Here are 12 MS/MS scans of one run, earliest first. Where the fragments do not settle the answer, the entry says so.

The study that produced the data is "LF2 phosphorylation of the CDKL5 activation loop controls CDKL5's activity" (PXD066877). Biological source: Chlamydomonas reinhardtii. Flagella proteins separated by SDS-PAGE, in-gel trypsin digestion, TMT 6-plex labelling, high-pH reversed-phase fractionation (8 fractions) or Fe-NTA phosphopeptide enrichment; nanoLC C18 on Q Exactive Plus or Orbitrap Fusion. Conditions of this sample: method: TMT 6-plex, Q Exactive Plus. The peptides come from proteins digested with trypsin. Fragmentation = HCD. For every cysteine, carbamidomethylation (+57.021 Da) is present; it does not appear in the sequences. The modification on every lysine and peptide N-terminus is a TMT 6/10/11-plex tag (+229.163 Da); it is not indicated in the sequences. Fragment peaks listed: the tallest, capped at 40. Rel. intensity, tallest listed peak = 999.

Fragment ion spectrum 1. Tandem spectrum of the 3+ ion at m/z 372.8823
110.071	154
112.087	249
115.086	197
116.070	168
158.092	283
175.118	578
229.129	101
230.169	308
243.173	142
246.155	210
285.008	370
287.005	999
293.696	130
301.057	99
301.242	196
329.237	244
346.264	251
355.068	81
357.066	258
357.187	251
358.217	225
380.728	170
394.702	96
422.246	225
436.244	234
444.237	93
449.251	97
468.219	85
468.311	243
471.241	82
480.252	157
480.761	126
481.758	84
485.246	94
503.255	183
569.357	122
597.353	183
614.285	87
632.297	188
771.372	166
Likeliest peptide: VREEQAR
ID confidence: 90%
PTMs: only the fixed ones
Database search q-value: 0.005
From protein: Tektin (CHLREDRAFT_24358, A8J8F6)
Protein positions: 308-314
Species: Chlamydomonas reinhardtii
Residues the ladder does not order: E4-Q5
Annotation: 175.118 -> y1, 246.155 -> y2, 503.255 -> y4, 632.297 -> y5, 394.702 -> y6^2, 329.237 -> b1, 243.173 -> b2^2, 436.244 -> b5^2, 158.092 -> y1-NH3, 229.129 -> y2-NH3, 357.187 -> y3-NH3, 485.246 -> y4-H2O, 614.285 -> y5-H2O, 771.372 -> y6-NH3, 468.311 -> b2-NH3, 597.353 -> b3-NH3, 301.242 -> a1, 112.087 -> imm R-NH3, 230.169 -> cleaved tag

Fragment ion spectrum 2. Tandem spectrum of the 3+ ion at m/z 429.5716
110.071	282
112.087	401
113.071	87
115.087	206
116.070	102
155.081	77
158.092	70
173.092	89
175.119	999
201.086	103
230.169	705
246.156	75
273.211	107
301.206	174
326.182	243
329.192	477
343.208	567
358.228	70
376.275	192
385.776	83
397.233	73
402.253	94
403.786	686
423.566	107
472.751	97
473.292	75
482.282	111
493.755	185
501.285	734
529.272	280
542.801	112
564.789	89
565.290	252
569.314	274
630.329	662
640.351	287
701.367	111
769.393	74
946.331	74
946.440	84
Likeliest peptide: AEAEASRPAR
ID confidence: 95%
PTMs: only the fixed ones
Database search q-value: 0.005
From protein: Uncharacterized protein (CHLRE_03g212305v5, A0A2K3DZW8)
Protein positions: 282-291
Species: Chlamydomonas reinhardtii
Residues the ladder does not order: E2-A3, S6-R7
Annotation: 175.119 -> y1, 246.156 -> y2, 343.208 -> y3, 329.192 -> y6^2, 493.755 -> y9^2, 301.206 -> b1, 501.285 -> b3, 630.329 -> b4, 701.367 -> b5, 472.751 -> b7^2, 158.092 -> y1-NH3, 326.182 -> y3-NH3, 482.282 -> y4-NH3, 569.314 -> y5-NH3, 640.351 -> y6-NH3, 769.393 -> y7-NH3, 273.211 -> a1, 402.253 -> a2, 473.292 -> a3, 423.566 -> precursor-H2O^3, 173.092 -> int EA-CO, 201.086 -> int EA, 112.087 -> imm R-NH3, 230.169 -> cleaved tag

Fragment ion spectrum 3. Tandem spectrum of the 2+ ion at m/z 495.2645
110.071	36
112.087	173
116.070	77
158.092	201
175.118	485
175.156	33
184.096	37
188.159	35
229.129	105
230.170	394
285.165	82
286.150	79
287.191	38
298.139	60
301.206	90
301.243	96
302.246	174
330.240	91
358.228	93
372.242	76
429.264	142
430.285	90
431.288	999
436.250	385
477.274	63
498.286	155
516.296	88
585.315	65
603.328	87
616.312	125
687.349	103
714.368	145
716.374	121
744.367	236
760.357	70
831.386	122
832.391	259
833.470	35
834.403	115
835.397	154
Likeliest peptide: QAEEGAR
ID confidence: 70%
Annotation: 175.118 -> y1, 358.228 -> b1, 429.264 -> b2, 687.349 -> b4, 744.367 -> b5, 158.092 -> y1-NH3, 229.129 -> y2-NH3, 285.165 -> y3-H2O, 286.150 -> y3-NH3, 716.374 -> a5, 112.087 -> imm R-NH3, 230.170 -> cleaved tag

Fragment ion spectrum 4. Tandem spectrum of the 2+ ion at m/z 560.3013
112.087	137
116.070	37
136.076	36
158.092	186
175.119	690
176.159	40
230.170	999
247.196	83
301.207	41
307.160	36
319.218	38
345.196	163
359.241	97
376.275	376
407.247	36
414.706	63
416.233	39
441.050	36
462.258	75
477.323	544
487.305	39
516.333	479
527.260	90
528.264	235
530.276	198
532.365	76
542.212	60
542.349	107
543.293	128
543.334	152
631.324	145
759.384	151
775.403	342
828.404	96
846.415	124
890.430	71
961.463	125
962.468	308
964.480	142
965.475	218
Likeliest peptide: DANTQSVR
ID confidence: 90%
PTMs: only the fixed ones
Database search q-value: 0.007
From protein: Ion transport domain-containing protein (CHLRE_07g327750v5, A0A2K3DJP8)
Protein positions: 56-63
Species: Chlamydomonas reinhardtii
Residues the ladder does not order: none
Annotation: 175.119 -> y1, 775.403 -> y7, 345.196 -> b1, 416.233 -> b2, 530.276 -> b3, 631.324 -> b4, 759.384 -> b5, 846.415 -> b6, 158.092 -> y1-NH3, 828.404 -> b6-H2O, 112.087 -> imm R-NH3, 230.170 -> cleaved tag

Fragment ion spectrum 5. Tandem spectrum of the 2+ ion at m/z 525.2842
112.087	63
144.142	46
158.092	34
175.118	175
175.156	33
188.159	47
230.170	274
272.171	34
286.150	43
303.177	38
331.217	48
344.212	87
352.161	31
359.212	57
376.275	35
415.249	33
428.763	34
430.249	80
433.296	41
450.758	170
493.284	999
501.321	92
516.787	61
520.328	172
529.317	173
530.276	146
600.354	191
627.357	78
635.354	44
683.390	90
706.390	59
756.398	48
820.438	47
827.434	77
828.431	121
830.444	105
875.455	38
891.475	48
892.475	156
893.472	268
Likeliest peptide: EAVAM[Oxidation]QR
ID confidence: 90%
PTMs: oxidation on M5
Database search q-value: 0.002
Residues the ladder does not order: none
Annotation: 175.118 -> y1, 303.177 -> y2, 359.212 -> b1, 430.249 -> b2, 529.317 -> b3, 600.354 -> b4, 875.455 -> b6, 158.092 -> y1-NH3, 286.150 -> y2-NH3, 627.357 -> y6-CH4SO, 683.390 -> b5-CH4SO, 331.217 -> a1, 501.321 -> a3, 493.284 -> precursor-CH4SO^2, 112.087 -> imm R-NH3, 230.170 -> cleaved tag

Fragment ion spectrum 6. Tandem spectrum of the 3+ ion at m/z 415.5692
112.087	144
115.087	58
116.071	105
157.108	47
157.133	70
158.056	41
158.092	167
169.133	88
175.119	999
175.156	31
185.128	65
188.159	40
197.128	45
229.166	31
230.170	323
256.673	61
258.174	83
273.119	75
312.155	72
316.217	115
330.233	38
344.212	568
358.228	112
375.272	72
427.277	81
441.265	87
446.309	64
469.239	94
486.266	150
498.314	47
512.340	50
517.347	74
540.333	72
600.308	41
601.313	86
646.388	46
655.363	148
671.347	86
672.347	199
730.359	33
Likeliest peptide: QENEALRR
ID confidence: 60%
Annotation: 175.119 -> y1, 258.174 -> y4^2, 358.228 -> b1, 601.313 -> b3, 730.359 -> b4, 157.108 -> y1-H2O, 158.092 -> y1-NH3, 427.277 -> y3-NH3, 498.314 -> y4-NH3, 330.233 -> a1, 112.087 -> imm R-NH3, 230.170 -> cleaved tag

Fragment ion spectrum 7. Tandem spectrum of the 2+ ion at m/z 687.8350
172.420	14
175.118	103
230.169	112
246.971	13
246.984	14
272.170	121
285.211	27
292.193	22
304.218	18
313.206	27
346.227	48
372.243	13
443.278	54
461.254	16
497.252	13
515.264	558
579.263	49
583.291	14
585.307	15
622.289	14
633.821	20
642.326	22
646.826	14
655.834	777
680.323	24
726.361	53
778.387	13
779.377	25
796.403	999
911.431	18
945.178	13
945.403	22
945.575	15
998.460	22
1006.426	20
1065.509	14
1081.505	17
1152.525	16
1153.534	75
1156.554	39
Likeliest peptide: M[Oxidation]SDPGGPAGGGAR
ID confidence: 90%
PTMs: oxidation on M1
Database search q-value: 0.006
From protein: Uncharacterized protein (CHLRE_11g479550v5, A0A2K3D8K9)
Protein positions: 958-970
Species: Chlamydomonas reinhardtii
Residues the ladder does not order: P4-G5, P7-A12
Annotation: 175.118 -> y1, 585.307 -> y7, 642.326 -> y8, 796.403 -> y10, 911.431 -> y11, 998.460 -> y12, 579.263 -> b3, 779.377 -> y10-NH3, 515.264 -> b3-CH4SO, 726.361 -> b6-CH4SO, 1065.509 -> b11-CH4SO, 655.834 -> precursor-CH4SO^2, 230.169 -> cleaved tag

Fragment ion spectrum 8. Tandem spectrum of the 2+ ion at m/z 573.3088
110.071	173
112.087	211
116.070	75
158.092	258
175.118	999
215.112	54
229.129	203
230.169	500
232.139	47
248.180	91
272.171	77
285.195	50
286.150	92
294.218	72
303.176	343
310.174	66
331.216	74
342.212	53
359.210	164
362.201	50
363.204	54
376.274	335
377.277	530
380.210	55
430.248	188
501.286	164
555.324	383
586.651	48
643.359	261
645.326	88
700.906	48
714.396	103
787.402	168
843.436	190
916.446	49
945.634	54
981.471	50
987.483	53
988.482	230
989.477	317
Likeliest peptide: EAAAAAEAGR
ID confidence: 98%
PTMs: only the fixed ones
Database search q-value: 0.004
Residues the ladder does not order: none
Annotation: 175.118 -> y1, 232.139 -> y2, 303.176 -> y3, 645.326 -> y7, 787.402 -> y9, 359.210 -> b1, 430.248 -> b2, 501.286 -> b3, 643.359 -> b5, 714.396 -> b6, 843.436 -> b7, 158.092 -> y1-NH3, 215.112 -> y2-NH3, 286.150 -> y3-NH3, 331.216 -> a1, 112.087 -> imm R-NH3, 230.169 -> cleaved tag

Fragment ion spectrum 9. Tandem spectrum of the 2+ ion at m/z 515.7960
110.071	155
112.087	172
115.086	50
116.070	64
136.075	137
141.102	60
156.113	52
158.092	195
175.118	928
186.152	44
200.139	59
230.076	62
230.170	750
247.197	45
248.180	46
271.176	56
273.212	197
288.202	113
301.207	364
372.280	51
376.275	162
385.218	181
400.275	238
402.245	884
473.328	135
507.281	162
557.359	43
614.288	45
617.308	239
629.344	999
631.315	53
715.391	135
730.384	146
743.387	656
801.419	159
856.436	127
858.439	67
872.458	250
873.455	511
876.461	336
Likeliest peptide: AVNDNIR
ID confidence: 75%
Annotation: 175.118 -> y1, 288.202 -> y2, 402.245 -> y3, 631.315 -> y5, 730.384 -> y6, 301.207 -> b1, 400.275 -> b2, 629.344 -> b4, 743.387 -> b5, 158.092 -> y1-NH3, 271.176 -> y2-NH3, 385.218 -> y3-NH3, 614.288 -> y5-NH3, 273.212 -> a1, 372.280 -> a2, 715.391 -> a5, 507.281 -> precursor-NH3^2, 230.076 -> int ND, 112.087 -> imm R-NH3, 230.170 -> cleaved tag

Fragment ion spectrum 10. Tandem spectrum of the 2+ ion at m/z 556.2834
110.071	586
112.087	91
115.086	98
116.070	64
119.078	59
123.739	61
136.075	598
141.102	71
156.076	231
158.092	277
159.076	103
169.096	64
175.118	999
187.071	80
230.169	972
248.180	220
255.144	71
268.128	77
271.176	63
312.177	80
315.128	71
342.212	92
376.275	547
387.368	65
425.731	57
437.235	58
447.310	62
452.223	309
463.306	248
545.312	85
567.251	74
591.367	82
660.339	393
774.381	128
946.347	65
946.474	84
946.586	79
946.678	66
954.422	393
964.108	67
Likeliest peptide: SVEDNYR
ID confidence: 55%
Annotation: 175.118 -> y1, 452.223 -> y3, 567.251 -> y4, 545.312 -> b3, 660.339 -> b4, 774.381 -> b5, 158.092 -> y1-NH3, 112.087 -> imm R-NH3, 136.075 -> imm Y, 230.169 -> cleaved tag

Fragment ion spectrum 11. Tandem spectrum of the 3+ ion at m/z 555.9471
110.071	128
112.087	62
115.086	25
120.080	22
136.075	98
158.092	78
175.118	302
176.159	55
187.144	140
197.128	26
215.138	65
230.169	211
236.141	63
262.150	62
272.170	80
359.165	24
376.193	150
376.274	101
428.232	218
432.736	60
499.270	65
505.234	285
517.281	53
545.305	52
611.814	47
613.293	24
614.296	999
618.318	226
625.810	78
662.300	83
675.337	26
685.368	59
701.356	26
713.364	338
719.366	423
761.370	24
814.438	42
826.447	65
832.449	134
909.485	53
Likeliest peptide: not identified

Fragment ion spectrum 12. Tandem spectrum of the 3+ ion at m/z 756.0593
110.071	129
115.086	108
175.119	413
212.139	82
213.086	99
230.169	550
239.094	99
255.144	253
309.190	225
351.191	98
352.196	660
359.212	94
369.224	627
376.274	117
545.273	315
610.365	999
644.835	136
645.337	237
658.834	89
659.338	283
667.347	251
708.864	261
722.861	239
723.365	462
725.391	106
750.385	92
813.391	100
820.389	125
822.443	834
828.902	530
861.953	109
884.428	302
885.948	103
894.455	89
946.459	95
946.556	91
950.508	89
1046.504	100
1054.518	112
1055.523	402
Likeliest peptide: EADREAVTSQQPDLQPPR
ID confidence: 99%
PTMs: only the fixed ones
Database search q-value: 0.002
From protein: AAA+ ATPase domain-containing protein (CHLRE_16g685450v5, A0A2K3CUR8)
Protein positions: 93-110
Species: Chlamydomonas reinhardtii
Residues the ladder does not order: A2-D3, E5-Q10, L14-Q15
Annotation: 175.119 -> y1, 369.224 -> y3, 610.365 -> y5, 725.391 -> y6, 822.443 -> y7, 950.508 -> y8, 359.212 -> b1, 545.273 -> b3, 351.191 -> b4^2, 658.834 -> b10^2, 722.861 -> b11^2, 828.902 -> b13^2, 255.144 -> y2-NH3, 352.196 -> y3-NH3, 813.391 -> b5-NH3, 884.428 -> b6-NH3, 820.389 -> b13-NH3^2, 750.385 -> precursor-NH3^3, 213.086 -> int PD, 230.169 -> cleaved tag